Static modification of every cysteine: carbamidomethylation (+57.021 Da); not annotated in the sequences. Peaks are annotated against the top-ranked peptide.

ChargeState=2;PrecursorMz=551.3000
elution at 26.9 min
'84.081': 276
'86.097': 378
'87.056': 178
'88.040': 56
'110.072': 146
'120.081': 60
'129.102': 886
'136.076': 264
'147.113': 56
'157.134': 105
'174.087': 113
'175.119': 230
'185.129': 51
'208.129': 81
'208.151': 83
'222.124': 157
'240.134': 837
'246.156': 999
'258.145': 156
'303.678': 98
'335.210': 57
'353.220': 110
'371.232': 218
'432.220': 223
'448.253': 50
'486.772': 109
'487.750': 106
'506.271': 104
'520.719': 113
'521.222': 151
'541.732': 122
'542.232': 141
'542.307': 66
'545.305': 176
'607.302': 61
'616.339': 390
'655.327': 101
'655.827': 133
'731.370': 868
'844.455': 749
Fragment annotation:
  84.081 immonium K-17
  86.097 immonium L/I
  88.040 immonium D
  157.134 AI-28 internal
  175.119 y1
  185.129 AI internal
  240.134 b2-18
  246.156 y2
  258.145 b2
  353.220 b3-18
  371.232 b3
  432.220 y4
  486.772 y9^2
  545.305 y5
  616.339 y6
  731.370 y7
  844.455 y8
Best candidate: EKIDAIADAR (prob. 0.99)
Calculated mass: 1100.5826 Da; Precursor mass error: +2.6 ppm; Explained intensity: 64%; Bond coverage: 8 of 9; Measured neutral mass: 1100.585 Da

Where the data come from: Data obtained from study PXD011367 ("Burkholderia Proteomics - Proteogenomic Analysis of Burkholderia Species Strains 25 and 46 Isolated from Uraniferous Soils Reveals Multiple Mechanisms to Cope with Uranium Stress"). In terms of species, the sample is from Burkholderia sp. H5.7(2011). Experimental condition: strain: SRS-46; genome: SAMN08567954; material: cells; treatment: untreated (no uranium); dose: 0 µM uranium; time: 1 day; medium: 4 M medium with 0.04% yeast extract. Proteins were cut into peptides with trypsin. Instrument used: Q Exactive.